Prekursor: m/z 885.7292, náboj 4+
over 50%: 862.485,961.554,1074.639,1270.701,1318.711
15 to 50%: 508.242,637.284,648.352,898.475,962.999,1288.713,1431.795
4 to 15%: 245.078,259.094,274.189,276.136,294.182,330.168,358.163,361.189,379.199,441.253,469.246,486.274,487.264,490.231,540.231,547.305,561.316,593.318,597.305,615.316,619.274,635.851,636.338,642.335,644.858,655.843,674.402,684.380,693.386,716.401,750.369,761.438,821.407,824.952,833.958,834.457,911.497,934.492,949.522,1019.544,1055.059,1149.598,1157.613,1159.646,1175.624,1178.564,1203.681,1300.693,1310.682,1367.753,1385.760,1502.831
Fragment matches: 245.078 = int N(deam)E; 259.094 = int EE; 274.189 = y2; 276.136 = int FQ; 358.163 = int LN(deam)E; 379.199 = int PPPS; 469.246 = b4-H2O; 486.274 = int PLFQ; 508.242 = int PPPSE; 540.231 = int PPSEE; 547.305 = y4; 561.316 = int PQVHV; 597.305 = b5-H2O; 615.316 = b5; 635.851 = b11-H2O++; 637.284 = int PPPSEE; 644.858 = b11++; 648.352 = y5; 674.402 = int PQVHVL; 684.380 = b12-H2O++; 693.386 = b12++; 716.401 = y12++; 761.438 = y6; 824.952 = b15-H2O++; 833.958 = b15++; 834.457 = b15++ M+1; 862.485 = y7; 898.475 = b16++; 961.554 = y8; 962.999 = b17++; 1019.544 = b18++; 1055.059 = b19++; 1074.639 = y9; 1157.613 = b10-H2O; 1175.624 = b10; 1203.681 = y10; 1270.701 = b11-H2O; 1288.713 = b11; 1300.693 = y11-H2O; 1318.711 = y11; 1367.753 = b12-H2O; 1385.760 = b12; 1431.795 = y12; 1502.831 = y13
Proposed peptide: EPLFQPQVHVLPPPSEELALN(deam)ELVTLTC(cam)LVR
Confidence in the match: 99%
Mods: deamidation on N21 and carbamidomethylation on C28
Chemical formula: C161H259N39O48S
Calculated mass: 3538.8745 Da
Mass error: +3.7 ppm
Bonds covered: 18 of 30
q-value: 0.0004
Precursor neutral mass: 3538.888 Da
Residues the ladder does not order: E1-Q5, P6-V10, P13-S15, C28-L29, V30-R31

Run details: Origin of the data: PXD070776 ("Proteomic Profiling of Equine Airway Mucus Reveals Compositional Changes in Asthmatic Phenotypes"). Origin (species): Equus caballus. The study asks how the protein composition of airway mucus changes in equine asthma. Mucus was isolated from bronchoalveolar lavage fluid of healthy horses and of horses with mild to moderate or severe asthma, mostly in technical triplicate, and quantified by label-free proteomics. Sample details: material: airway mucus from bronchoalveolar lavage fluid; extract: Alcian Blue precipitated mucus pellet, FASP tryptic digest. Protease used: trypsin. The fragmentation method was HCD, and the measurements were made on Q Exactive HF.